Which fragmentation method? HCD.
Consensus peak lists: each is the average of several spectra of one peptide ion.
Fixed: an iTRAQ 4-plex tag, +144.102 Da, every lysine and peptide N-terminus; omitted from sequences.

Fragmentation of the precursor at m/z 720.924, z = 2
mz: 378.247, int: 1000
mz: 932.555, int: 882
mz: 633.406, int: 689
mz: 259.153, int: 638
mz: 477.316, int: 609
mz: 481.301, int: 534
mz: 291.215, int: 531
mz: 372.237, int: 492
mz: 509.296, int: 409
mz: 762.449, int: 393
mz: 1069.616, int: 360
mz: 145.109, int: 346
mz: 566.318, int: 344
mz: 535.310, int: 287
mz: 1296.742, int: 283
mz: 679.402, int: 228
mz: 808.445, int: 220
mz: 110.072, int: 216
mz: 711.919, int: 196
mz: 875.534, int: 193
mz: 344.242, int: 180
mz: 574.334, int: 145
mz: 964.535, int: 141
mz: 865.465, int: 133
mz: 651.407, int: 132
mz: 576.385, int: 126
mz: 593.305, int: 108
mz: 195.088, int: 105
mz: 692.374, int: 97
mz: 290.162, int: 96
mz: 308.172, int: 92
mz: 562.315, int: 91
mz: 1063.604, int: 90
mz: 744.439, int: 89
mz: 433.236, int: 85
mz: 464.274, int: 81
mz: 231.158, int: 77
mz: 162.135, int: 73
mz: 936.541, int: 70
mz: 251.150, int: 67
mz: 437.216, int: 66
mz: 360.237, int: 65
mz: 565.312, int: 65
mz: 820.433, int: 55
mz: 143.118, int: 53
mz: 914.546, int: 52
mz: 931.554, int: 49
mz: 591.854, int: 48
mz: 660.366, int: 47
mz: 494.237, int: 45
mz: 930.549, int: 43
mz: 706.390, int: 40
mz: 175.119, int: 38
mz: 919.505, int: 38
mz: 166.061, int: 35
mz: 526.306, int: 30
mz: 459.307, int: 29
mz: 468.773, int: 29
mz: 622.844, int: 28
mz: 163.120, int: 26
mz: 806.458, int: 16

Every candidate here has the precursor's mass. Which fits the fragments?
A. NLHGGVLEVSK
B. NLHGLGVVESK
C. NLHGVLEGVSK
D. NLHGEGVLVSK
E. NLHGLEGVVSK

Best fit: E

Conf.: secure
Annotation:
m/z 378.247: y2
m/z 932.555: y8
m/z 633.406: y5
m/z 259.153: b1
m/z 477.316: y3
m/z 481.301: a3
m/z 291.215: y1
m/z 372.237: b2
m/z 509.296: b3
m/z 762.449: y6
m/z 1069.616: y9
m/z 145.109: whole tag
m/z 566.318: b4
m/z 535.310: y9^2+
m/z 679.402: b5
m/z 808.445: b6
m/z 110.072: imm H
m/z 711.919: prec-H2O^2+
m/z 875.534: y7
m/z 344.242: a2
m/z 964.535: b8
m/z 865.465: b7
m/z 651.407: a5
m/z 576.385: y4
m/z 195.088: int HG
m/z 308.172: int LHG
m/z 1063.604: b9
m/z 744.439: y6-H2O
m/z 433.236: b7^2+
m/z 231.158: a1
m/z 936.541: a8
m/z 251.150: int LH
m/z 437.216: int HGLE
m/z 360.237: y2-H2O
m/z 914.546: y8-H2O
m/z 591.854: y10^2+
m/z 526.306: y9-H2O^2+
m/z 459.307: y3-H2O